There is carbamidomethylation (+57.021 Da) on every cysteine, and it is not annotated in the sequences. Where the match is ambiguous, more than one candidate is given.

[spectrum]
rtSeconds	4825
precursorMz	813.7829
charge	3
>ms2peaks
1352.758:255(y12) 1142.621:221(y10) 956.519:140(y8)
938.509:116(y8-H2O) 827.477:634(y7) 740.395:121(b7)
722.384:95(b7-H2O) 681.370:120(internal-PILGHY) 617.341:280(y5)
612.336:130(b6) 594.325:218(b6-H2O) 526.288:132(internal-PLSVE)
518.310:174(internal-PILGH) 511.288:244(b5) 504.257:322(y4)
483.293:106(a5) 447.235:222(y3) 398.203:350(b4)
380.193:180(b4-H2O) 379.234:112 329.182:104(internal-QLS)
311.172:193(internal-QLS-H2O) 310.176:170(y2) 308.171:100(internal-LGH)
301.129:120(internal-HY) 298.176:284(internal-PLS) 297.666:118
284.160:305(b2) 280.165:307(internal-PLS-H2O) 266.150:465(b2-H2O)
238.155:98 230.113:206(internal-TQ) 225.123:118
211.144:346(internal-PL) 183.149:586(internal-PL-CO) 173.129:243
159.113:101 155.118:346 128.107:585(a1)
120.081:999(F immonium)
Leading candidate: [Acetyl]-LQGGLTQLSFPLSVEPILGHYK, probability 0.90
Chemical formula: C114H179N27O32; Theoretical neutral mass: 2438.3209 Da; Mass error: +2.4 ppm; Matched intensity: 89%; Bonds covered: 13 of 21

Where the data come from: Digestion was done with trypsin. The instrument in this experiment was Q Exactive; ions were fragmented by HCD.